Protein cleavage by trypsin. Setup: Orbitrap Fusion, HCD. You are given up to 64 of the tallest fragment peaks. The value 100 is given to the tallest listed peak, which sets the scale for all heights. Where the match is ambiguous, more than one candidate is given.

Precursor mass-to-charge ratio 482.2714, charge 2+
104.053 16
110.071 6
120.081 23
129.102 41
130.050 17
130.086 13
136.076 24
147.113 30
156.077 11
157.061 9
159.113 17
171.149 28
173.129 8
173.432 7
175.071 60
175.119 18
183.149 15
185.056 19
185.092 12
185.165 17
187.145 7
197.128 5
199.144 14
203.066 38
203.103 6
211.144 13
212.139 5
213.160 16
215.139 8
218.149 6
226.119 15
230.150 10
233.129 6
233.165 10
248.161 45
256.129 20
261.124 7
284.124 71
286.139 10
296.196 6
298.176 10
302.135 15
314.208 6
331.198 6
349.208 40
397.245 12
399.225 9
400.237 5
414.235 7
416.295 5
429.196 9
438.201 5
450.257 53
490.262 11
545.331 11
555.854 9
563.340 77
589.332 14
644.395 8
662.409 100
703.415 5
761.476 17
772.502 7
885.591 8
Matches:
  DSVVLTTTK (confidence 0.99)
Modified residues: none
Elemental formula: C41H74N10O16
Calculated monoisotopic mass: 962.5284 Da
Error: -0.2 ppm
Backbone bonds with an ion: 7 of 8
Neutral mass: 962.528 Da
Order taken from the database: D1-S2
Ion assignments: y1-H2O at 129.102; y1-NH3 at 130.086; y1 at 147.113; int VV-CO at 171.149; a2 at 175.071; b2-H2O at 185.056; int TT-H2O at 185.092; int VL-CO at 185.165; int LT-CO at 187.145; int LT-H2O at 197.128; int VV at 199.144; b2 at 203.066; int TT at 203.103; int VL at 213.160; int LT at 215.139; y2-H2O at 230.150; y2 at 248.161; b3-H2O at 284.124; int VLT-H2O at 296.196; b3 at 302.135; int VLT at 314.208; y3-H2O at 331.198; y3 at 349.208; y4 at 450.257; y5-H2O at 545.331; y5 at 563.340; y6-H2O at 644.395; y6 at 662.409; y7 at 761.476